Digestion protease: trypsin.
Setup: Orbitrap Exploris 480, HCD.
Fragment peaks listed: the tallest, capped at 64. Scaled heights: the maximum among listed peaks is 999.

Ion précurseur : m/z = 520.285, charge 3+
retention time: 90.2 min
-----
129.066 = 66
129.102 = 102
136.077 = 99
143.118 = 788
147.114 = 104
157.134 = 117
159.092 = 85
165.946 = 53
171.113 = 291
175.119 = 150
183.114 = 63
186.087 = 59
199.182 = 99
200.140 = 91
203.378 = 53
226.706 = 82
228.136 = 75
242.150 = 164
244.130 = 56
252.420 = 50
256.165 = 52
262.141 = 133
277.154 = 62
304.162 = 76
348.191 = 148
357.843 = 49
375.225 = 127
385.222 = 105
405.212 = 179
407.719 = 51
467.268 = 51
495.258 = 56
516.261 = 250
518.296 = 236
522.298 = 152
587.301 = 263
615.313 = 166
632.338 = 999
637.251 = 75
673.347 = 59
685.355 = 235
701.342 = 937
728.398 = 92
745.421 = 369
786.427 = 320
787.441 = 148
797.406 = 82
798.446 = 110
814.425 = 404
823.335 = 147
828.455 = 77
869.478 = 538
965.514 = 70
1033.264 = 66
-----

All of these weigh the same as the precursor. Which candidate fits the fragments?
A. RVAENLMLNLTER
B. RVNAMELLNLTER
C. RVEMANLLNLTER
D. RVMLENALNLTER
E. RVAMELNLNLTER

Candidate C, RVEMANLLNLTER.

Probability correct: 99%
Marked peaks: y1+ at 175.119 | int(AN) at 186.087 | int(NL-CO) at 200.140 | int(NL) at 228.136 | y2+ at 304.162 | b3+ at 385.222 | y3+ at 405.212 | b7++ at 407.719 | b4+ at 516.261 | y4+ at 518.296 | y9++ at 522.298 | b5+ at 587.301 | y5-NH3+ at 615.313 | y5+ at 632.338 | a6+ at 673.347 | b6+ at 701.342 | y6-NH3+ at 728.398 | y6+ at 745.421 | a7+ at 786.427 | b7-NH3+ at 797.406 | b7+ at 814.425
Probable second peptide in the scan: AVALYFIDK, 2+, precursor 520.29. Ions: y1+ at 147.114 | b2+ at 171.113 | b3+ at 242.150 | y2+ at 262.141 | y3+ at 375.225 | y5+ at 685.355 | y6+ at 798.446 | y7+ at 869.478